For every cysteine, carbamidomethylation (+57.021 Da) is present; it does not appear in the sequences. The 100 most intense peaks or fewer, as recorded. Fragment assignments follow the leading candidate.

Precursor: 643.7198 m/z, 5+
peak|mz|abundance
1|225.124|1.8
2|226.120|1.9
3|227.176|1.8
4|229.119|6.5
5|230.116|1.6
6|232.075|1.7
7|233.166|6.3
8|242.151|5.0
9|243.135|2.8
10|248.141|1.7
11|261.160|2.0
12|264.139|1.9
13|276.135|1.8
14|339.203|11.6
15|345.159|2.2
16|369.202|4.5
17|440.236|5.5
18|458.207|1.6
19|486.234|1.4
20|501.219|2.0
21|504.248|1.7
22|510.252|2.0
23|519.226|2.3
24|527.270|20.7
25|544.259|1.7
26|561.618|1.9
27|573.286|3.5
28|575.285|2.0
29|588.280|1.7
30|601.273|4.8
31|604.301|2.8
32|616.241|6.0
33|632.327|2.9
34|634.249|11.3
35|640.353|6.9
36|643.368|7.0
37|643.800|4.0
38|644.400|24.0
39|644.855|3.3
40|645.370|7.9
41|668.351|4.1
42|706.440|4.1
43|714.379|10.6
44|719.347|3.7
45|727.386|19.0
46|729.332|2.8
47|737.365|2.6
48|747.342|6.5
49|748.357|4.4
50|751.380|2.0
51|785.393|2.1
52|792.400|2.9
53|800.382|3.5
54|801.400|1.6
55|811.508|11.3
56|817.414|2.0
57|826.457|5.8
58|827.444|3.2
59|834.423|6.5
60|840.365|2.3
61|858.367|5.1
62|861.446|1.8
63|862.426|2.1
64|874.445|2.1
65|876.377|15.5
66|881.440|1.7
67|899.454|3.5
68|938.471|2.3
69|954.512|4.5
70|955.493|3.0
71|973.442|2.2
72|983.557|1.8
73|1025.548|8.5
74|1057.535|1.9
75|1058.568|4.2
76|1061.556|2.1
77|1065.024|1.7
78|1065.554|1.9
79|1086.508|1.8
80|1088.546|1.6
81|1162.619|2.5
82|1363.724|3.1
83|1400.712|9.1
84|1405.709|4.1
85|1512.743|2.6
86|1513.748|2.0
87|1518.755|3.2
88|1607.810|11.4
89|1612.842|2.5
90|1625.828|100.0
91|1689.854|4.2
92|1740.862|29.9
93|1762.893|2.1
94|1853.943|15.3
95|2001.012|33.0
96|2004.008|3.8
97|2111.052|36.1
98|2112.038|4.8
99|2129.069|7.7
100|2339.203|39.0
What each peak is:
* 369.202 = y3 +GHR
* 440.236 = y4 +A
* 527.270 = y5 +S
* 264.139 = y5++
* 640.353 = y6 +L
* 727.386 = y7 +S
* 243.135 = y7+++
* 826.457 = y8 +V
* 954.512 = y9 +Q
* 1025.548 = y10 +A
* 1162.619 = y11 +H
* 632.327 = y12++ +T
* 1400.712 = y13 +H
* 1625.828 = y15 +PQ
* 1740.862 = y16 +D
* 1853.943 = y17 +L
* 2001.012 = y18 +F
* 2129.069 = y19 +Q
* 1065.024 = y19++
* 2339.203 = y21 +PL
* 229.119 = b2 +LD
* 634.249 = b6
* 747.342 = b7 +L
* 876.377 = b8 +E
* 973.442 = b9 +P
* 1086.508 = b10 +L
* 510.252 = y5-NH3
* 573.286 = y11-NH3++
* 1607.810 = y15-H2O
* 862.426 = y16-NH3++
* 2111.052 = y19-H2O
* 616.241 = b6-H2O
* 729.332 = b7-H2O
* 858.367 = b8-H2O
* 226.120 = int. PQ
* 232.075 = int. CA
* 233.166 = int. FL-CO
* 242.151 = int. LQ
* 248.141 = int. QF-CO
* 261.160 = int. FL
* 276.135 = int. QF
* 339.203 = int. PLQ
* 345.159 = int. CAL
* 504.248 = int. QFLD
* 714.379 = int. PLQFLD
* 2112.038 = y19-H2O isotope
Best match: LDSSCALEPLQFLDPQHTHAQVSLSAGHR - 0.99
Modifications: only the fixed ones; Chemical formula: C138H216N42O45S; Calculated monoisotopic mass: 3213.5625 Da; Precursor error: +0.0 ppm; Bond coverage: 21 of 28; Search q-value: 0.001; From protein: Zgc:92481 (vwa5a, Q66HV5); Protein positions: 190-218; Precursor neutral mass: 3213.563 Da

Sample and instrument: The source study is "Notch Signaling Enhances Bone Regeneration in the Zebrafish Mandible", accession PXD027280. The sample was prepared from Danio rerio. The study asks how Notch signaling affects bone regeneration after mandibular injury in zebrafish, using pharmacological Notch inhibition and conditional transgenic Notch stimulation. Proteomics of the regenerating mandible tissue was used to examine how Notch shapes the metabolic landscape of the callus. Conditions of this sample: material: regenerating mandible tissue. Protease used: trypsin. Measurements were performed with Q Exactive HF as the instrument. Fragment m/z values are singly charged equivalents where a charge could be assigned, and as recorded otherwise.